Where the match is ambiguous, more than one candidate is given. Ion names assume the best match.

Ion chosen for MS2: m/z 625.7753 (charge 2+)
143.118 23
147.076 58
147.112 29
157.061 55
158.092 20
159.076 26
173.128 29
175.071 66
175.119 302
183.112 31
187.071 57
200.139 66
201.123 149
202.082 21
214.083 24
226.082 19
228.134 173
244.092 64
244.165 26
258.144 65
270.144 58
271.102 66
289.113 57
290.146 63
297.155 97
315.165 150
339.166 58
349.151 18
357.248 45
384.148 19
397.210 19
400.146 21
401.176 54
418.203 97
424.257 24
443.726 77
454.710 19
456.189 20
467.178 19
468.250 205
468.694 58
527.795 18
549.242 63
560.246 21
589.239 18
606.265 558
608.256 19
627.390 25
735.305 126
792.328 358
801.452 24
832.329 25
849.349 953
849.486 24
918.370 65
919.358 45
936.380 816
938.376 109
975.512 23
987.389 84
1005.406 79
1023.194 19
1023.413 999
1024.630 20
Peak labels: {"175.119": "y1 +R", "290.146": "y2 +D", "418.203": "y3 +Q", "549.242": "y4 +M", "606.265": "y5 +G", "735.305": "y6 +E", "792.328": "y7 +G", "849.349": "y8 +G", "936.380": "y9 +S", "468.694": "y9 2+", "1023.413": "y10 +S", "228.134": "b3 +GGI", "315.165": "b4 +S", "158.092": "y1-NH3", "401.176": "y3-NH3", "589.239": "y5-NH3", "832.329": "y8-NH3", "918.370": "y9-H2O", "919.358": "y9-NH3", "1005.406": "y10-H2O", "297.155": "b4-H2O", "200.139": "a3", "147.076": "int(SS-CO)", "157.061": "int(SS-H2O)", "159.076": "int(GE-CO)", "173.128": "int(IS-CO)", "175.071": "int(SS)", "183.112": "int(IS-H2O)", "187.071": "int(GE)", "201.123": "int(IS)", "202.082": "int(SGG)", "244.092": "int(QD)", "258.144": "int(GIS)", "289.113": "int(SSGG)"}
Likeliest peptide: GGISSGGEGMQDR
Estimated confidence: 99%
Could also be: n/a
PTMs: none | Monoisotopic mass: 1249.5357 Da | Share of listed intensity explained: 83% | Source protein: A-kinase anchor protein 8 (Akap8, Q63014) | Neutral mass: 1249.536 Da

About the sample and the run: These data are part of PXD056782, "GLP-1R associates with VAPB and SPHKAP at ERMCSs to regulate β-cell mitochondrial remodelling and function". This one is from Rattus norvegicus. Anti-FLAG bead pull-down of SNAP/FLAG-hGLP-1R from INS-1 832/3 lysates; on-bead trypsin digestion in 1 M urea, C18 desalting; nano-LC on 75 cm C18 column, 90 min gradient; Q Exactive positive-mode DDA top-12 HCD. Sample conditions: material: beta cell line (insulinoma cells); extract: anti-FLAG co-immunoprecipitate, on-bead tryptic digest. Protease used: trypsin. Instrument and fragmentation method: Q Exactive, HCD.